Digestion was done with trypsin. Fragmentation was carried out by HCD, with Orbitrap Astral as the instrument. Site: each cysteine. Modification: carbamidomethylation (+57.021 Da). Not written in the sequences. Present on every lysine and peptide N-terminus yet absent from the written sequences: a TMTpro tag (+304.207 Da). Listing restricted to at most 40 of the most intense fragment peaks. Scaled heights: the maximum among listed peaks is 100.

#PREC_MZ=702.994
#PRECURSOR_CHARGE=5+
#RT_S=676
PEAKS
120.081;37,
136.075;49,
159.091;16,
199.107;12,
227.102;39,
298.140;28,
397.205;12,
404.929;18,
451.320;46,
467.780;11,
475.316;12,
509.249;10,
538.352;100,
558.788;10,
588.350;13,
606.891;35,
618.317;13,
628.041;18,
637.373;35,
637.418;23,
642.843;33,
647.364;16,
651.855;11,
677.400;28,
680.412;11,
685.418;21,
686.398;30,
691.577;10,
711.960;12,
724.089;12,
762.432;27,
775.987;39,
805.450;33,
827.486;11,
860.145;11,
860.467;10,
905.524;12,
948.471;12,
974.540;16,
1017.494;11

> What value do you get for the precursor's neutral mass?
A neutral mass of 3509.934 Da follows from (m/z − 1.00728) × 5.

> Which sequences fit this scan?
AIKPGHPLQPDFFLDEYPEAVSK
P(correct): 99%

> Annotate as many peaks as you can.
Imm-F at 120.081 | Imm-Y at 136.075 | internal PE-28 at 199.107 | internal PE at 227.102 | internal PEA at 298.140 | internal PEAV at 397.205 | b_6^3+ at 404.929 | y_1 at 451.320 | y_6^2+ at 467.780 | y_2 at 538.352 | b_11^3+ at 588.350 | b_6^2+ at 606.891 | b_12^3+ at 637.373 | y_3 at 637.418 | b_13^3+ at 686.398 | b_8^2+ at 711.960 | b_14^3+ at 724.089 | b_15^3+ at 762.432 | b_9^2+ at 775.987 | b_16^3+ at 805.450